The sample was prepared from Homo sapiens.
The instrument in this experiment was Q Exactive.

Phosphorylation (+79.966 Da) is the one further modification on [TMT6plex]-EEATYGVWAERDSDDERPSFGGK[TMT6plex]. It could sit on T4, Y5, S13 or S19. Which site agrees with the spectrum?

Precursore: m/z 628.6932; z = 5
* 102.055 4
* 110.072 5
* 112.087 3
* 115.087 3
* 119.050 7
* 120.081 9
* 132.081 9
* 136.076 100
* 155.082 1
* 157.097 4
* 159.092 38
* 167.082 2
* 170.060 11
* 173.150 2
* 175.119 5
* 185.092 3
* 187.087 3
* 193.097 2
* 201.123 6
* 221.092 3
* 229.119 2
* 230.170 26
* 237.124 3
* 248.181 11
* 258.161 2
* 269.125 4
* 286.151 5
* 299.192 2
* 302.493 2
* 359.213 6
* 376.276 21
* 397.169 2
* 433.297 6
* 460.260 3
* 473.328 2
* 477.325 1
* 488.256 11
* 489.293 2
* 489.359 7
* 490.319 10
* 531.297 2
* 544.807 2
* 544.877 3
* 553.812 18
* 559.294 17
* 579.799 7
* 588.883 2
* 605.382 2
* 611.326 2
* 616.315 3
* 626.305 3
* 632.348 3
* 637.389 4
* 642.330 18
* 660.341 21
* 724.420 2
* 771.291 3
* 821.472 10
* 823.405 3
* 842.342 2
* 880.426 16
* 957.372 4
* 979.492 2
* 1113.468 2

Fits S13, not S19: y(8)^2 at 553.812, y(5) at 724.420 and y(6) at 821.472. A modification at S13 accounts for b(5) at 823.405, b(6) at 880.426 and b(7) at 979.492, whereas one at Y5 does not. S13 accounts for b(5) at 823.405, b(6) at 880.426 and b(7) at 979.492, which T4 cannot do. So it is S13: [TMT6plex]-EEATYGVWAERDS[Phospho]DDERPSFGGK[TMT6plex].

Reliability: 99%
Peak annotations: 376.276 = y(1) | 433.297 = y(2) | 490.319 = y(3) | 637.389 = y(4) | 724.420 = y(5) | 821.472 = y(6) | 489.293 = y(7)^2 | 553.812 = y(8)^2 | 611.326 = y(9)^2 | 359.213 = b(1) | 488.256 = b(2) | 559.294 = b(3) | 660.341 = b(4) | 823.405 = b(5) | 880.426 = b(6) | 979.492 = b(7) | 544.807 = y(8)-18^2 | 642.330 = b(4)-18 | 460.260 = a(2) | 531.297 = a(3) | 632.348 = a(4) | 157.097 = int(GV) | 167.082 = int(PS-18) | 185.092 = int(PS) | 193.097 = int(YG-28) | 221.092 = int(YG) | 258.161 = int(VW-28) | 286.151 = int(VW) | 102.055 = imm. E | 112.087 = imm. R-17 | 120.081 = imm. F | 136.076 = imm. Y | 159.092 = imm. W | 230.170 = tag ion